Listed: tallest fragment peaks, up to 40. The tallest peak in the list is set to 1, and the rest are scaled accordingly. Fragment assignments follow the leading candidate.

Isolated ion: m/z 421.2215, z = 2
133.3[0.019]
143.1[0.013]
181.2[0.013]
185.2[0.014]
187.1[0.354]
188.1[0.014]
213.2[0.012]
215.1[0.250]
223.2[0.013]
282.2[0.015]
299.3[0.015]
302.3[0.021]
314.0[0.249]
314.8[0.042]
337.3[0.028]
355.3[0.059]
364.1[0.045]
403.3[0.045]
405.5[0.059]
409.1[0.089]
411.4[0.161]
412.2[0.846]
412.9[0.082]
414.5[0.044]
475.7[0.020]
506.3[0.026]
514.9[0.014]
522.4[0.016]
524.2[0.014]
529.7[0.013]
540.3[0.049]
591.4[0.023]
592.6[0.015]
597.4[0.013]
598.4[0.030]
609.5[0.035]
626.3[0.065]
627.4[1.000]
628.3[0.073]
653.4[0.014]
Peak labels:
* 411.4 = y3 +ETR[Label:13C(6)]
* 540.3 = y4 +E
* 627.4 = y5 +S
* 314.0 = y5++
* 215.1 = b2 +TL
* 302.3 = b3 +S
* 609.5 = y5-H2O
* 187.1 = a2
* 403.3 = a4
* 412.2 = precursor-H2O++
* 628.3 = y5 M+1
Best match: TLSEETR[Label:13C(6)]
Match confidence: 99%
Mods: a heavy SILAC label on R7

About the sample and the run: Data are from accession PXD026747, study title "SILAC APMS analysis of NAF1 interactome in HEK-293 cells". The biological source of the sample is Homo sapiens. Experimental condition: strain: Flp-In T-REx 293; material: cells; time: 3 h induction. Proteolytic enzyme: trypsin. The peptides were measured on LTQ Orbitrap Elite. Fragment m/z values are accurate only to about 0.5.